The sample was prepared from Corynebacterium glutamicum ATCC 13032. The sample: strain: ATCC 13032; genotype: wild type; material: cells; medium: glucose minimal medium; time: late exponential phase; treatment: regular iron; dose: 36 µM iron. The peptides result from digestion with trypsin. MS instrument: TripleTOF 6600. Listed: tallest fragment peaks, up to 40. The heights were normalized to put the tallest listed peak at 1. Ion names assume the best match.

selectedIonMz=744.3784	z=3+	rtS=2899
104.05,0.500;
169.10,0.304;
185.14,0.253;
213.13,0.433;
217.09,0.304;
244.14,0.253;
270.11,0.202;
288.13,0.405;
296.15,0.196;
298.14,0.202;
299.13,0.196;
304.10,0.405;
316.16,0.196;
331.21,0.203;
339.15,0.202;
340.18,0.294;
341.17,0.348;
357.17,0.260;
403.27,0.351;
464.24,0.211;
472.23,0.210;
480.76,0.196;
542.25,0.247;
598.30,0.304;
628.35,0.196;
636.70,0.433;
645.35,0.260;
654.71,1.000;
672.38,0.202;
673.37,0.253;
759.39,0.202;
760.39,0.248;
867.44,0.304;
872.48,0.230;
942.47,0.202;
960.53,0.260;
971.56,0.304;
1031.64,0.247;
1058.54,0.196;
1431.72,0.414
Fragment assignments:
m/z 760.39: y6
m/z 960.53: y8 +LS
m/z 480.76: y8 2+
m/z 316.16: b3 +VSE
m/z 628.35: y5-NH3
m/z 1058.54: y9-NH3
m/z 169.10: b2-H2O
m/z 298.14: b3-H2O
Likeliest peptide: VSEALANDSGVLDLSDEKGRR
Match confidence: toss-up
Measured neutral mass: 2230.113 Da